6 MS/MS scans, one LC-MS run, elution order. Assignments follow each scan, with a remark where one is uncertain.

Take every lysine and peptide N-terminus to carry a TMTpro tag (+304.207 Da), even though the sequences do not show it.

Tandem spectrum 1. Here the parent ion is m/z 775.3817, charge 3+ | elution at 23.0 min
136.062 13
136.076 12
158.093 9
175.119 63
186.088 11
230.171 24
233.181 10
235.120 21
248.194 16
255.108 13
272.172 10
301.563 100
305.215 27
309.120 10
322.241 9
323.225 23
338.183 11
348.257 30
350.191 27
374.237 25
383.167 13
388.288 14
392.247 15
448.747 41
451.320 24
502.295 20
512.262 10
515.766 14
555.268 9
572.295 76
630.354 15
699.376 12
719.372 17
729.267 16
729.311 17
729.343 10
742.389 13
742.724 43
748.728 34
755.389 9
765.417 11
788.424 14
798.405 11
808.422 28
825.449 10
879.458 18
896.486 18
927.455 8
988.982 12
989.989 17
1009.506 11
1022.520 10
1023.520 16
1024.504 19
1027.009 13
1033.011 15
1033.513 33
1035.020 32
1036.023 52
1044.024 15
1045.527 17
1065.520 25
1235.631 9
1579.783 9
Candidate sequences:
1. S(ph)QQSAGQGLGEAPRPHYR with an M+1 precursor: 90%
Chemical formula: C89[13C]7H153N30[15N]2O33P; Bonds covered: 7 of 17
Peak annotations: y1 at 175.119 | y2 at 338.183 | y4 at 572.295 | y6 at 825.449 | y7 at 896.486 | y7 2+ at 448.747 | y13 2+ at 719.372 | y15 2+ at 798.405 | y1-NH3 at 158.093 | y4-NH3 at 555.268 | y6-NH3 at 808.422 | y7-NH3 at 879.458 | y9-NH3 at 1065.520 | y11-NH3 at 1235.631 | b2-H3PO4 at 502.295 | b3-H3PO4 at 630.354 | b5-H3PO4 at 788.424 | precursor-H3PO4 3+ at 742.389 | Y immonium at 136.076 | whole tag at 305.215 | precursor-H3PO4 3+ 13C at 742.724

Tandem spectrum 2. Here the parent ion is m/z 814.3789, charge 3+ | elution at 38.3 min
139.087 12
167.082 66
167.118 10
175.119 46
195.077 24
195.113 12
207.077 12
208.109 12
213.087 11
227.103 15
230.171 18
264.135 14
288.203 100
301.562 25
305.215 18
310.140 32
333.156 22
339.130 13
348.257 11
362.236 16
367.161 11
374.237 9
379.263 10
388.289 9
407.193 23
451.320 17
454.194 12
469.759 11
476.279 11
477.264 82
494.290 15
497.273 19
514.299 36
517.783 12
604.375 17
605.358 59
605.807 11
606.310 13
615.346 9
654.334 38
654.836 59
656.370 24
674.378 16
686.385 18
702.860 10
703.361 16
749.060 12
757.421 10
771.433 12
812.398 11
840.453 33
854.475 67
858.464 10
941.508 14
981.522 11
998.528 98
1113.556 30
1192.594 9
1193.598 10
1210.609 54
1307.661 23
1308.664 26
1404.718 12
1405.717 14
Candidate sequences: unidentified

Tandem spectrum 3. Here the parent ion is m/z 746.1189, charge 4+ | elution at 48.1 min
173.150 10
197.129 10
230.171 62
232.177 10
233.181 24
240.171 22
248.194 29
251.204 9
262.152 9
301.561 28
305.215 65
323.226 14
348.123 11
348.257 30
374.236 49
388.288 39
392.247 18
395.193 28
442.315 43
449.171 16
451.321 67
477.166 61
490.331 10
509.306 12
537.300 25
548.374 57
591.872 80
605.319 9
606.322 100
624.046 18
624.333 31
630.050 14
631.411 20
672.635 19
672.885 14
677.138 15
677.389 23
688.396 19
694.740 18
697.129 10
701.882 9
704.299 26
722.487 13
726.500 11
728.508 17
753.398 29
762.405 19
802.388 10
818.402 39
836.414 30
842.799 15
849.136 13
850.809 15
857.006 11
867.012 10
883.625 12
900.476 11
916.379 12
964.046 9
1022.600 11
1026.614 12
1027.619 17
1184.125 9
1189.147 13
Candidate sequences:
1. S(ph)YS(ph)PDGKES(ph)PSDKK: 55%
2. SY(ph)S(ph)PDGKES(ph)PSDKK: 15%
3. SYS(ph)PDGKES(ph)PS(ph)DKK: 5%
Peak annotations for the leading candidate: y1 at 451.321 | y2 at 883.625 | y2 2+ at 442.315 | y5 2+ at 591.872 | b2-H3PO4 at 537.300 | b3-H3PO4 at 704.299 | b5-H3PO4 at 916.379 | whole tag at 305.215

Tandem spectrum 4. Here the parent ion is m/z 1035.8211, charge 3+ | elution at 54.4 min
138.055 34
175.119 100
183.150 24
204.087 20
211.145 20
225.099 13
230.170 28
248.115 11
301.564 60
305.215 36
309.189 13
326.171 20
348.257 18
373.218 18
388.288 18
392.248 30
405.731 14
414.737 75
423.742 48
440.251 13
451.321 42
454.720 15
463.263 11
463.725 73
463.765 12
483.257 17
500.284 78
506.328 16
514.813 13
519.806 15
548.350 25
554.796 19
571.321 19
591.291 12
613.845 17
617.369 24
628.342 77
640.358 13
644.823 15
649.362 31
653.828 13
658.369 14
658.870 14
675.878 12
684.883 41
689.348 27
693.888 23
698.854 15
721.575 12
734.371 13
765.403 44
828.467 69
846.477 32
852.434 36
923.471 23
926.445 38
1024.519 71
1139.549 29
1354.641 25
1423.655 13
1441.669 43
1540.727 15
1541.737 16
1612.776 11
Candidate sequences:
1. SRS(ph)QTPLSTAAVS(ph)SQDTASHGAPLDR with an M+1 precursor: 70%
2. SRS(ph)QTPLSTAAVSS(ph)QDTASHGAPLDR with an M+1 precursor: 10%
3. SRS(ph)QT(ph)PLSTAAVSSQDTASHGAPLDR with an M+1 precursor: 5%
Peak annotations for the leading candidate: y1 at 175.119 | y4 at 500.284 | y5 at 571.321 | y6 at 628.342 | y7 at 765.403 | y8 at 852.434 | y9 at 923.471 | y10 at 1024.519 | y11 at 1139.549 | y13 at 1354.641 | b1 at 392.248 | b2 at 548.350 | y4-NH3 at 483.257 | y14-H3PO4 at 1423.655 | b3-H3PO4 at 617.369 | b3-H3PO4 2+ at 309.189 | b4-H3PO4 2+ at 373.218 | b5-H3PO4 at 846.477 | b5-H2O at 926.445 | b5-H3PO4 2+ at 423.742 | b5-H2O 2+ at 463.725 | b10-H3PO4 2+ at 658.369 | b11-H3PO4 2+ at 693.888 | int PL-CO at 183.150 | int PL at 211.145 | int SH at 225.099 | int PLD at 326.171 | int QTPL at 440.251 | whole tag at 305.215 | b10-H3PO4 2+ 13C at 658.870

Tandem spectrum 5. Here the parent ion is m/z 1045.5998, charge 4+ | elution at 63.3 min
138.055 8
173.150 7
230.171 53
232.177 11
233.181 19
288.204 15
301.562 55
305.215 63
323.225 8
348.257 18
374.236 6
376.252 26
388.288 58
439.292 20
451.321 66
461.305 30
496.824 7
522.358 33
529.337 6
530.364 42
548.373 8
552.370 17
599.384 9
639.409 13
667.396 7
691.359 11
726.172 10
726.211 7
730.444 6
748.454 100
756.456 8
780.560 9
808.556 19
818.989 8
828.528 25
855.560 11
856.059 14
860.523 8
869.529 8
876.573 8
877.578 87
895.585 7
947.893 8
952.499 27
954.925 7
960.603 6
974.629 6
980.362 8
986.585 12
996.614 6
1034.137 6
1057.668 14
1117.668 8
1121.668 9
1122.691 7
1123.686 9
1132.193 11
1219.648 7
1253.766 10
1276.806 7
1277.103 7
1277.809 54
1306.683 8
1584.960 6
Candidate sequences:
1. AKS(ph)PM(ox)PKS(ph)PVEEVKPKPEAK with an M+1 precursor: 99%
Chemical formula: C145[13C]42H317N31[15N]12O54P2S; Bonds covered: 10 of 19
Peak annotations: y1 at 451.321 | y2 at 522.358 | y4 at 748.454 | y6 at 1277.809 | y6 2+ at 639.409 | y7 2+ at 855.560 | y10 2+ at 1034.137 | y12 2+ at 1132.193 | b1 at 376.252 | b2 at 808.556 | b5 at 1219.648 | y4-H2O at 730.444 | y9-H2O 2+ at 960.603 | y12-NH3 2+ at 1123.686 | b3-H3PO4 at 877.578 | b3-H3PO4 2+ at 439.292 | b4-H3PO4 at 974.629 | b5-H3PO4 at 1121.668 | a1 at 348.257 | a2 at 780.560 | int PK at 530.364 | int PKPE at 756.456 | int PVEEVK at 986.585 | whole tag at 305.215 | y7 2+ 13C at 856.059

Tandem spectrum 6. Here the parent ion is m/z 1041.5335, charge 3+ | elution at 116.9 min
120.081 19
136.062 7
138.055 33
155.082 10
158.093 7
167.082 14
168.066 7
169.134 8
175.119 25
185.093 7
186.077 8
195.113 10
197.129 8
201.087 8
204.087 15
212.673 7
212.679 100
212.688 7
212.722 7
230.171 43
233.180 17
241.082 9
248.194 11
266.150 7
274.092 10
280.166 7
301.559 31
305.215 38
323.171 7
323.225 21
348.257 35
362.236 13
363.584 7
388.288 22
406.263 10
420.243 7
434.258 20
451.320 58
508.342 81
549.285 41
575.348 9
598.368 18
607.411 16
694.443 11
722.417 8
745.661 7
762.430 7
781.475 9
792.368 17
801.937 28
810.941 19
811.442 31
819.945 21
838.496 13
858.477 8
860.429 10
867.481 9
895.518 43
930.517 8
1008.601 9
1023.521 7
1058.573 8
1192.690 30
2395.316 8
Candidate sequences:
1. EDSS(ph)SVKSLDLPS(ph)IGGSSVGK with an M+1 precursor: 25%
2. EDSSS(ph)VKSLDLPS(ph)IGGSSVGK with an M+1 precursor: 25%
3. EDS(ph)SSVKSLDLPS(ph)IGGSSVGK with an M+1 precursor: 20%
4. EDSSSVKS(ph)LDLPS(ph)IGGSSVGK with an M+1 precursor: 10%
Peak annotations for the leading candidate: y1 at 451.320 | y2 at 508.342 | y3 at 607.411 | y4 at 694.443 | y5 at 781.475 | y6 at 838.496 | y7 at 895.518 | y8 at 1008.601 | b1 at 434.258 | b2 at 549.285 | y15-NH3 2+ at 1058.573 | b5-H3PO4 at 792.368 | b9-H3PO4 2+ at 762.430 | b10-H3PO4 2+ at 819.945 | b10-NH3 2+ at 860.429 | a1 at 406.263 | whole tag at 305.215

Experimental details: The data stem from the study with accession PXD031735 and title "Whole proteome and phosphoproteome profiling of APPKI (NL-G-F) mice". The sample under study is from Mus musculus. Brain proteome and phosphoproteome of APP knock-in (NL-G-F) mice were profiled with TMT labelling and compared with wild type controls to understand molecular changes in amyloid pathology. Conditions of this sample: material: brain. Protease used: trypsin. The fragmentation method was HCD, and the measurements were made on Q Exactive HF.